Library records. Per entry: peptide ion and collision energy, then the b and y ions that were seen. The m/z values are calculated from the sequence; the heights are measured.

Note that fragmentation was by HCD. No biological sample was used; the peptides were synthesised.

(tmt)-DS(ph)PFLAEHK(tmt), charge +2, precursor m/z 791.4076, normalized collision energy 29
345.197,4600 (b1)
376.276,3999 (y1)
512.195,5298 (b2)
513.335,4500 (y2)
535.813,300 (y7^2)
642.377,1600 (y3)
756.317,1100 (b4)
826.498,1300 (y5)
869.401,1000 (b5)
940.438,500 (b6)
1069.480,500 (b7)
1070.620,10000 (y7)
1237.618,500 (y8)

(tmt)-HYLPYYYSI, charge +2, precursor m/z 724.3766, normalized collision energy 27
132.102,400 (y1)
219.134,3701 (y2)
367.229,600 (b1)
370.718,1801 (b4^2)
382.197,1300 (y3)
452.250,8198 (b5^2)
530.292,1600 (b2)
533.782,7100 (b6^2)
545.261,400 (y4)
615.313,1500 (b7^2)
643.377,10000 (b3)
658.829,1400 (b8^2)
740.429,300 (b4)
805.377,1300 (y6)
903.493,5698 (b5)
1066.556,5298 (b6)
1229.619,1500 (b7)
1316.651,100 (b8)

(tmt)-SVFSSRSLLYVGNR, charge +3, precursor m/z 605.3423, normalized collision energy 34
175.119,8550 (y1)
317.202,1936 (b1)
346.183,3547 (y3)
416.271,2097 (b2)
445.252,4678 (y4)
447.256,6934 (b6^2)
490.772,1290 (b7^2)
539.312,1290 (y9^2)
547.314,2258 (b8^2)
563.339,3064 (b3)
582.828,1290 (y10^2)
603.856,8228 (b9^2)
608.315,9517 (y5)
650.371,2258 (b4)
685.388,10000 (b10^2)
699.878,1290 (y12^2)
721.399,5967 (y6)
734.922,4517 (b11^2)
737.403,1129 (b5)
749.412,2742 (y13^2)
763.432,5161 (b12^2)
820.454,6128 (b13^2)
834.483,1774 (y7)
921.515,4033 (y8)

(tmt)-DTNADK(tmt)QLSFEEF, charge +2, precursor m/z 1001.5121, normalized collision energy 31
166.086,300 (y1)
345.197,2200 (b1)
446.245,600 (b2)
552.308,1000 (b6^2)
560.288,800 (b3)
616.338,2600 (b7^2)
631.325,800 (b4)
672.880,5898 (b8^2)
716.396,4600 (b9^2)
746.352,5298 (b5)
789.930,3899 (b10^2)
854.451,9702 (b11^2)
918.973,10000 (b12^2)
1103.610,500 (b6)
1231.668,400 (b7)
1256.672,2700 (y8)
1344.752,200 (b8)
1371.699,300 (y9)
1657.827,500 (y12)

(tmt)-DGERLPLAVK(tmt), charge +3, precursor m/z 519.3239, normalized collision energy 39
344.185,10000 (b4^2)
345.197,3799 (b1)
376.276,8501 (y1)
378.763,1100 (y5^2)
400.727,900 (b5^2)
402.219,800 (b2)
435.305,100 (y6^2)
449.253,600 (b6^2)
475.344,5000 (y2)
505.795,1100 (b7^2)
513.355,1600 (y7^2)
531.261,3201 (b3)
541.314,2600 (b8^2)
546.381,8599 (y3)
577.877,200 (y8^2)
590.848,1300 (b9^2)
606.387,7300 (y9^2)
659.465,2500 (y4)
687.362,300 (b4)
756.518,4800 (y5)
800.446,200 (b5)
869.602,900 (y6)
1010.583,200 (b7)
1081.620,400 (b8)
1180.689,200 (b9)

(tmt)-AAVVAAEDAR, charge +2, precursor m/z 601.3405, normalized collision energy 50
175.119,4299 (y1)
246.156,10000 (y2)
301.207,3201 (b1)
361.183,400 (y3)
372.244,5000 (b2)
471.313,4199 (b3)
561.263,100 (y5)
570.381,2300 (b4)
632.300,200 (y6)
641.418,1200 (b5)
712.456,300 (b6)
731.368,100 (y7)